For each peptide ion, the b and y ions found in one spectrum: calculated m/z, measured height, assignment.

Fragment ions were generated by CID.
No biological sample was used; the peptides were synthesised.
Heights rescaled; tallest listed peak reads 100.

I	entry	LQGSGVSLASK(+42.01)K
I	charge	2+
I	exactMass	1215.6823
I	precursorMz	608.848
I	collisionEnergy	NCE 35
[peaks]
242.150|21 = b2, 299.171|3 = b3, 317.218|3 = y2,
386.203|3 = b4, 404.250|12 = y3, 475.287|28 = y4,
488.277|5 = y10^2, 542.293|7 = b6, 552.306|14 = y11^2,
588.372|10 = y5, 629.325|2 = b7, 675.404|30 = y6,
742.409|6 = b8, 774.472|4 = y7, 813.446|5 = b9,
831.493|13 = y8, 900.479|3 = b10, 918.525|10 = y9,
975.547|100 = y10, 1070.584|5 = b11
END

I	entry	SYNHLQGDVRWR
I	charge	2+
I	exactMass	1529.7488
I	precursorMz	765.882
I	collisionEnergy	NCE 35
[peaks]
251.103|1 = b2, 361.198|8 = y2, 365.146|3 = b3,
394.712|1 = y6^2, 458.201|3 = b8^2, 502.204|12 = b4,
507.736|3 = b9^2, 515.283|5 = y8^2, 517.299|4 = y3,
583.812|15 = y9^2, 585.786|4 = b10^2, 615.289|31 = b5,
616.368|100 = y4, 640.834|15 = y10^2, 722.366|13 = y11^2,
731.395|11 = y5, 743.347|39 = b6, 788.416|7 = y6,
800.369|4 = b7, 915.396|83 = b8, 916.475|32 = y7,
1014.464|5 = b9, 1029.559|7 = y8, 1170.565|7 = b10,
1356.644|9 = b11
END

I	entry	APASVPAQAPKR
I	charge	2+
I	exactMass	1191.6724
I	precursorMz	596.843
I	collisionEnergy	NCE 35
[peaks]
240.134|2 = b3, 327.166|3 = b4, 384.230|5 = y7^2,
400.267|4 = y3, 426.235|10 = b5, 433.764|2 = y8^2,
471.304|3 = y4, 477.280|3 = y9^2, 512.799|4 = y10^2,
523.287|1 = b6, 561.325|9 = y11^2, 670.399|2 = y6,
767.452|100 = y7, 793.420|1 = b9, 866.521|5 = y8,
953.553|4 = y9, 1018.568|3 = b11, 1024.590|4 = y10
END

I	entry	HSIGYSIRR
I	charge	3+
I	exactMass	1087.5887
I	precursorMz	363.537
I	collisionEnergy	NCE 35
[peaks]
175.119|9 = y1, 225.098|11 = b2, 347.703|3 = y5^2,
376.214|9 = y6^2, 395.204|3 = b4, 432.756|37 = y7^2,
457.746|9 = b8^2, 476.272|100 = y8^2
END

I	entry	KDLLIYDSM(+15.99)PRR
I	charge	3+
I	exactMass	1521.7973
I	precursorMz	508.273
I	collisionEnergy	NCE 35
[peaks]
175.119|3 = y1, 214.640|2 = y3^2, 244.129|4 = b2,
331.220|47 = y2, 357.213|4 = b3, 389.187|3 = y6^2,
428.273|3 = y3, 470.297|23 = b4, 527.261|27 = y8^2,
575.308|1 = y4, 583.381|30 = b5, 640.345|52 = y10^2,
662.340|4 = y5, 674.850|2 = b11^2, 697.858|100 = y11^2,
861.472|14 = b7
END

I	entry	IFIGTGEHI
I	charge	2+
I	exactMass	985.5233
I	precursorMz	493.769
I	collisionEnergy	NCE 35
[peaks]
261.160|60 = b2, 269.161|1 = y2, 363.693|6 = y7^2,
374.244|14 = b3, 398.203|1 = y3, 428.222|7 = b8^2,
431.265|3 = b4, 437.227|7 = y8^2, 455.225|8 = y4,
532.313|3 = b5, 556.273|7 = y5, 613.294|50 = y6,
726.378|100 = y7, 855.436|2 = b8, 873.446|5 = y8
END

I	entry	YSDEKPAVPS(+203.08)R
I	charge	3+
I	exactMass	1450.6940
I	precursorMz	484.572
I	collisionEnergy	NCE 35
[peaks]
251.103|12 = b2, 281.645|19 = y3^2, 331.179|2 = y4^2,
360.664|2 = b6^2, 366.130|2 = b3, 396.182|10 = b7^2,
415.224|3 = y6^2, 445.716|25 = b8^2, 495.172|7 = b4,
543.793|12 = y8^2, 562.283|64 = y3, 601.307|100 = y9^2,
623.267|3 = b5, 644.823|26 = y10^2, 661.352|1 = y4,
791.357|4 = b7, 829.441|3 = y6, 890.425|11 = b8
END

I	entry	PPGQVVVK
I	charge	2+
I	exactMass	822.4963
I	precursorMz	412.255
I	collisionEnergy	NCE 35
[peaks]
147.113|10 = y1, 195.113|2 = b2, 246.181|8 = y2,
345.250|2 = y3, 363.729|100 = y7^2, 380.193|3 = b4,
444.318|1 = y4, 479.261|7 = b5, 578.330|24 = b6,
629.398|15 = y6, 677.398|43 = b7, 726.451|65 = y7
END

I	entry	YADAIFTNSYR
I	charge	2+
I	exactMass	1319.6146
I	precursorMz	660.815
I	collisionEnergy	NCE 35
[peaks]
235.108|4 = b2, 338.182|3 = y2, 350.135|13 = b3,
421.172|18 = b4, 425.214|5 = y3, 534.256|40 = b5,
539.257|10 = y4, 640.305|24 = y5, 681.324|9 = b6,
782.372|4 = b7, 787.373|100 = y6, 896.415|2 = b8,
900.457|23 = y7, 971.495|6 = y8, 983.447|2 = b9,
1086.521|13 = y9
END

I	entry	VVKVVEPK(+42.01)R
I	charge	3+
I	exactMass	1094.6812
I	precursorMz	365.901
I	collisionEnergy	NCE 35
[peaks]
175.119|2 = y1, 199.144|17 = b2, 213.657|1 = b4^2,
221.642|44 = y3^2, 263.192|4 = b5^2, 286.164|1 = y4^2,
327.239|52 = b3, 335.698|1 = y5^2, 345.224|5 = y2,
426.307|2 = b4, 442.277|72 = y3, 449.279|100 = y7^2,
461.292|1 = b8^2, 498.814|39 = y8^2, 525.376|4 = b5,
571.320|3 = y4, 654.419|11 = b6, 769.457|1 = y6
END